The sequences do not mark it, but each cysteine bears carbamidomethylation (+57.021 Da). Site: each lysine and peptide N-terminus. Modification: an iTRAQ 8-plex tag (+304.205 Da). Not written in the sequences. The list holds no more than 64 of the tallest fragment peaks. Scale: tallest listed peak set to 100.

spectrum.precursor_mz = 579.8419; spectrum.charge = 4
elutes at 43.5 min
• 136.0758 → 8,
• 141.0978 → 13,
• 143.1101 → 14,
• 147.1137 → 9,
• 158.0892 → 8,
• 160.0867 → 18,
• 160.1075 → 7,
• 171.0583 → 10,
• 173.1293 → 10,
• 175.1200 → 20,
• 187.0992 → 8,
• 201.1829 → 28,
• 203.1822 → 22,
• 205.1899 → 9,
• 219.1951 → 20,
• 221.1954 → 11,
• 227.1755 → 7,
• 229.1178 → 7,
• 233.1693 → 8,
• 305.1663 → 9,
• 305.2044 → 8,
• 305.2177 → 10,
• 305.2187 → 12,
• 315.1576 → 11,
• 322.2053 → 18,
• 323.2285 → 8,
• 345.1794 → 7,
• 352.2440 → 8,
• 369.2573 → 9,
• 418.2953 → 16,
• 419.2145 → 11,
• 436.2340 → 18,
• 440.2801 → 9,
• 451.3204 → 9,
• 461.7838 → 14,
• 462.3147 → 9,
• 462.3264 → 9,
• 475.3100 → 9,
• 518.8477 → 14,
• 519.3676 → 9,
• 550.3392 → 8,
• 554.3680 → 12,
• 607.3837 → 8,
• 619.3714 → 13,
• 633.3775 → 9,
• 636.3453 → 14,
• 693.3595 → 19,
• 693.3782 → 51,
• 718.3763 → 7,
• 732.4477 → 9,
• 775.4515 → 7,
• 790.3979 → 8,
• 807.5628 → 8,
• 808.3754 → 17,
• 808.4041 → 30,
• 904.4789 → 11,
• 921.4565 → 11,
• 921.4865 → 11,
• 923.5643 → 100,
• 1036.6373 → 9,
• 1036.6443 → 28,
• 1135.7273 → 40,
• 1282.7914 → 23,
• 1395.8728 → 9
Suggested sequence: KADIVFLLDGSINFR - almost certain, 99%
Chemical formula: C93[13C]14H174N26[15N]2O28
Monoisotopic mass: 2315.3463 Da
Intensity explained: 38%
Cleavages seen: 11 of 14
Precursor neutral mass: 2315.338 Da
Order not fixed by the main ion series: A2-D3, S11-I12, N13-F14
Fragment ions:
175.1200  y1
305.1663  y2-NH3
369.2573  b1++
436.2340  y3
633.3775  b6-NH3++
636.3453  y5
693.3595  y6
790.3979  y7-H2O
808.4041  y7
921.4865  y8
923.5643  b3
1036.6443  b4
1135.7273  b5
1282.7914  b6
1395.8728  b7

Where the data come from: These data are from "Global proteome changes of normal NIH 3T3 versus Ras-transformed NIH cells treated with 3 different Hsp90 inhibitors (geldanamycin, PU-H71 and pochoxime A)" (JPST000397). The sample was prepared from Mus musculus. Proteins were digested with trypsin. Instrument = TripleTOF 5600.